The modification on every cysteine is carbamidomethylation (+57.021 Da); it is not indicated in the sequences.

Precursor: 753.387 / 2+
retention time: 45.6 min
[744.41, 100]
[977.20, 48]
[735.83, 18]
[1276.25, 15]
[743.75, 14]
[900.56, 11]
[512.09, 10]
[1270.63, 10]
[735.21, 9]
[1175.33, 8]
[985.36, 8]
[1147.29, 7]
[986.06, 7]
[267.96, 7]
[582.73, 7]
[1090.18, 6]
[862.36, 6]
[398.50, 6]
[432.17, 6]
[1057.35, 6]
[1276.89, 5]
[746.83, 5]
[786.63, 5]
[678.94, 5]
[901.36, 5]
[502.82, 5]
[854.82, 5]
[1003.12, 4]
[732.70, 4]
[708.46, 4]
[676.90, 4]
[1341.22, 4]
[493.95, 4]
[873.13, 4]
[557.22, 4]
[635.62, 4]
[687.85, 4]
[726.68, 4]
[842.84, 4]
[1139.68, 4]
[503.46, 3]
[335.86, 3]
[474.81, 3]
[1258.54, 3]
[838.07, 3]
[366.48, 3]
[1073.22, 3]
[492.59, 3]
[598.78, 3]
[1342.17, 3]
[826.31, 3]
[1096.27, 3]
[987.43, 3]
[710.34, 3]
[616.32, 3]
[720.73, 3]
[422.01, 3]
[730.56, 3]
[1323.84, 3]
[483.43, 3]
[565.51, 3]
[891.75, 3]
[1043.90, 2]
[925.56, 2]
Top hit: QTEGLDDLMATLAK, probability 99%
Modified residues: none
Formula: C63H108N16O24S
Calculated monoisotopic mass: 1504.7443 Da
Cleavages seen: 6 of 13
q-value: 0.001
Source protein: Ferrous iron transport protein B (C8U37_10876, A0A2T5IL21)
Protein positions: 158-171
Precursor neutral mass: 1504.759 Da
Residues the ladder does not order: Q1-T2, E3-L5, D7-M9, L12-K14
Annotated peaks:
mz,ion
432.17,y4
862.36,y8
977.20,y9
1276.25,y12
1003.12,b9
1175.33,b11
1258.54,y12-H2O
512.09,b5-NH3
985.36,b9-H2O
1057.35,b10-NH3
1270.63,b12-H2O
744.41,prec-H2O^2+

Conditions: Species sampled: Trichococcus patagoniensis. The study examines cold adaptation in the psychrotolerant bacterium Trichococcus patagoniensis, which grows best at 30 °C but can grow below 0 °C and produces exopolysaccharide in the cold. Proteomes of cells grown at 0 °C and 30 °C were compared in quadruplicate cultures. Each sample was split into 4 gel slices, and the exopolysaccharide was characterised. Conditions of this sample: strain: DSM 18806T; material: cells; treatment: growth at 0 °C; extract: French press lysate, in-gel tryptic digest; fraction: gel slice b. For digestion, trypsin was used. Fragment spectra were generated by CID and measured on LTQ Orbitrap. Expect fragment mass errors of up to 0.5 m/z.